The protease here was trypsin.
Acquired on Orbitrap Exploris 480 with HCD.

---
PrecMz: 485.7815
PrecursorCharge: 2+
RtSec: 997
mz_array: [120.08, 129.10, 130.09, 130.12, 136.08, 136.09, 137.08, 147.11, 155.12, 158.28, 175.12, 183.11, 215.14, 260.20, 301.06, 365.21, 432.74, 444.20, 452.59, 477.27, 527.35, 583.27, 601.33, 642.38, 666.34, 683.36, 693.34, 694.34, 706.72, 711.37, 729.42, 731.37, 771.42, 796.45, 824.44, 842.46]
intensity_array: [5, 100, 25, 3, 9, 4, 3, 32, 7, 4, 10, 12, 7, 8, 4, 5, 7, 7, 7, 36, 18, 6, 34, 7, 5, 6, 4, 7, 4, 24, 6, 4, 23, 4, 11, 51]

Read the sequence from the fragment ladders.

The precursor has m/z 485.7815 and charge 2+, which gives a neutral mass of 969.548 Da.

Here is the y series, read from the C-terminus and starting from water plus a proton (19.018):
y1 147.11: +128.09 = K
y2 260.20: +113.09 = L/I
y 527.35: +267.15 = an unresolved gap
y 642.38: +115.03 = D
y 771.42: +129.04 = E
y 842.46: +71.04 = A
From the final y ion to the full peptide (MH+): 128.10 = K

Series: b; read from: N-terminus; start: a proton (1.007):
b 444.20: +443.19 = an unresolved gap
b 711.37: +267.17 = an unresolved gap
b 824.44: +113.07 = L/I
Last b -> MH+ - H2O (whole peptide): 128.11 = K

So far the sequence reads KAED[gap 267.17]LK, with masses in place of the unread parts. L stands for leucine or isoleucine, which have the same mass.

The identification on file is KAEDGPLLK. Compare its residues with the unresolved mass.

267.17 = GPL (calculated 267.158)
Total: 969.549 Da calculated, 969.548 Da from the precursor.

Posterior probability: 0.99
Ion assignments: 129.10 is y1-H2O, 842.46 is y8, 477.27 is p-NH3^2+, 147.11 is y1, 130.09 is y1-NH3, 711.37 is b7, 771.42 is y7, 527.35 is y5, 183.11 is b2-NH3, 824.44 is b8, 260.20 is y2, 642.38 is y6, 444.20 is b4, 694.34 is b7-NH3, 796.45 is a8